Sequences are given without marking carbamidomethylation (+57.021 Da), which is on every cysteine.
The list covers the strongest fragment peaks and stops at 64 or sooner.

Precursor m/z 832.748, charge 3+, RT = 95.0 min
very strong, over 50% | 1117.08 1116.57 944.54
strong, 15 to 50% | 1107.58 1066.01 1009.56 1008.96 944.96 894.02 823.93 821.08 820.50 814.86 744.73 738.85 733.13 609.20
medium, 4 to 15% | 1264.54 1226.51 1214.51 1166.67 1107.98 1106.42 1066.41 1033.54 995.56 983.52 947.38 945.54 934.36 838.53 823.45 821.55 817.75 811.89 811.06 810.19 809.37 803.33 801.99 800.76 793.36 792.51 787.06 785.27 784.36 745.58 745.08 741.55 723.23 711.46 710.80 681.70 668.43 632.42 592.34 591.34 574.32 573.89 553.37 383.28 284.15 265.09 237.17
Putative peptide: TYTNETQPILAYYEQQGLVHK, probability 99%
PTMs: none | Calculated mass: 2495.2333 Da | Share of listed intensity explained: 45% | Bond coverage: 11 of 20 | Source protein: UMP-CMP kinase (AB1Y20_013630, A0AB34IH69) | Organism: Prymnesium parvum | Precursor neutral mass: 2495.222 Da | Stretches of unproven order: T1-Y2, Q7-L10, Y12-E14, G17-L18, H20-K21
Fragment annotation: 284.15 -> y2 | 383.28 -> y3 | 553.37 -> y5 | 809.37 -> y7 | 1264.54 -> y10 | 668.43 -> y11²⁺ | 894.02 -> y15²⁺ | 944.54 -> y16²⁺ | 1008.96 -> y17²⁺ | 1066.01 -> y18²⁺ | 1116.57 -> y19²⁺ | 744.73 -> y19³⁺ | 265.09 -> b2 | 609.20 -> b5 | 821.08 -> y14-H2O²⁺ | 591.34 -> b5-H2O | 237.17 -> a2 | 1107.98 -> y19-NH3²⁺ or y19-H2O²⁺ | 810.19 -> y7+i

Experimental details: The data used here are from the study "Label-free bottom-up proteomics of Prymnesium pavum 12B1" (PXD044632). Organism of origin: Prymnesium parvum. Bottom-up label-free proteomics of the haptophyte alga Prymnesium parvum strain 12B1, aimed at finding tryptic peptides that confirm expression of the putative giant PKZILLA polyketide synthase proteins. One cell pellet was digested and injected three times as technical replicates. Experimental condition: strain: 12B1; material: lyophilized cell pellet; extract: tryptic peptides (urea/SDS lysate). The protease used was trypsin. Instrument: Orbitrap Fusion, CID. Fragments were measured at unit resolution, so match them within 0.5 m/z.